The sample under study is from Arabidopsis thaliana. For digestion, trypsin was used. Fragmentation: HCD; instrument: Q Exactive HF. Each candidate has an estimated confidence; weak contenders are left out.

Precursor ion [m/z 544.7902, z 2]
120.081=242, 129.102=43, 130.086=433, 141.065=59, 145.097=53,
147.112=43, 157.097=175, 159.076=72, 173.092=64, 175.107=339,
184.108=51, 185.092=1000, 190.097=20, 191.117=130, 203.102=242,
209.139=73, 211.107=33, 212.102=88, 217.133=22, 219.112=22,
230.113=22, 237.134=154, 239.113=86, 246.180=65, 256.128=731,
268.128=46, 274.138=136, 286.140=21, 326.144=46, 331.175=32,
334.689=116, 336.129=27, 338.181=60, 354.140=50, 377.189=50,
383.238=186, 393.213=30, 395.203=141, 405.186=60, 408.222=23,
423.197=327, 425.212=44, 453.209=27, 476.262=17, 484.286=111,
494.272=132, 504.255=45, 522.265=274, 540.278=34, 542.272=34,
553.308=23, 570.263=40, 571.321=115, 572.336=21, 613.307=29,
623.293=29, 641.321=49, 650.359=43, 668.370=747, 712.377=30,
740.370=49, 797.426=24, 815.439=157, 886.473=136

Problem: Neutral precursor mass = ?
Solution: That works out to 1087.566 Da: (m/z − 1.00728) × 2.

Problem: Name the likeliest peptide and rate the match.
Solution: TTAFPSTHVK
P(correct): 0.99

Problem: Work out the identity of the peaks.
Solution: [(147.112, "y1"), (246.180, "y2"), (383.238, "y3"), (484.286, "y4"), (571.321, "y5"), (668.370, "y6"), (334.689, "y6 2+"), (815.439, "y7"), (408.222, "y7 2+"), (886.473, "y8"), (203.102, "b2"), (274.138, "b3"), (129.102, "y1-H2O"), (130.086, "y1-NH3"), (553.308, "y5-H2O"), (650.359, "y6-H2O"), (797.426, "y7-H2O"), (185.092, "b2-H2O"), (256.128, "b3-H2O"), (175.107, "a2"), (145.097, "int. TA-CO"), (173.092, "int. TA"), (191.117, "int. AF-CO"), (209.139, "int. HV-CO"), (219.112, "int. AF"), (237.134, "int. HV"), (239.113, "int. TH"), (268.128, "int. PST-H2O"), (286.140, "int. PST"), (326.144, "int. STH"), (338.181, "int. THV"), (423.197, "int. PSTH"), (425.212, "int. STHV"), (522.265, "int. PSTHV"), (120.081, "imm F")]

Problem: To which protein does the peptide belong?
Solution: non-specific serine/threonine protein kinase (PPK2, Q9FK52), residues 663 to 672; number of other genes with the same peptide: 2.